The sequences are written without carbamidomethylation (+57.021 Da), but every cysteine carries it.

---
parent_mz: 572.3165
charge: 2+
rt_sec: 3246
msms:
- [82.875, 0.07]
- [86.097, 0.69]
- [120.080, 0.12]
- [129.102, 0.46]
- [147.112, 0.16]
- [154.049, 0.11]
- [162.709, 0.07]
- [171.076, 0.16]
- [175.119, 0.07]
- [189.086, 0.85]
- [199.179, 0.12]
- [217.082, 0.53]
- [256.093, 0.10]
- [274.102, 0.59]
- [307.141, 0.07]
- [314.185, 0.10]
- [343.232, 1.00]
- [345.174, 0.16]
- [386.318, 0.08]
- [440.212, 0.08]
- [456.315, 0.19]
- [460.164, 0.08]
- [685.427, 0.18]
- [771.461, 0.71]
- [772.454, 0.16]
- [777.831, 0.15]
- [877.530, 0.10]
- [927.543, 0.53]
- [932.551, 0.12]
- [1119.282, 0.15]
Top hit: SEGVSLDLPVK
Certainty: 99%
Competing matches: nothing close
PTMs: none
Chemical formula: C50H86N12O18
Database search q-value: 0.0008
Protein: Ketoreductase domain-containing protein (GSPATT00006270001, A0C4Q4)
Protein positions: 252-262
Organism: Paramecium tetraurelia
Measured neutral mass: 1142.618 Da
Residues whose order the peaks leave open: S1-E2, S5-D7, P9-V10
Peak assignments: 147.11 -> y1, 343.23 -> y3, 456.32 -> y4, 771.46 -> y7, 927.54 -> y9, 217.08 -> b2, 274.10 -> b3, 129.10 -> y1-18, 256.09 -> b3-18, 189.09 -> a2, 86.10 -> L/I immonium

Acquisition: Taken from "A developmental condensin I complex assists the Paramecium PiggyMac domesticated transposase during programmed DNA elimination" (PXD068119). The sample comes from Paramecium tetraurelia. Peptides were generated by digestion with trypsin. The instrument in this experiment was timsTOF Pro 2.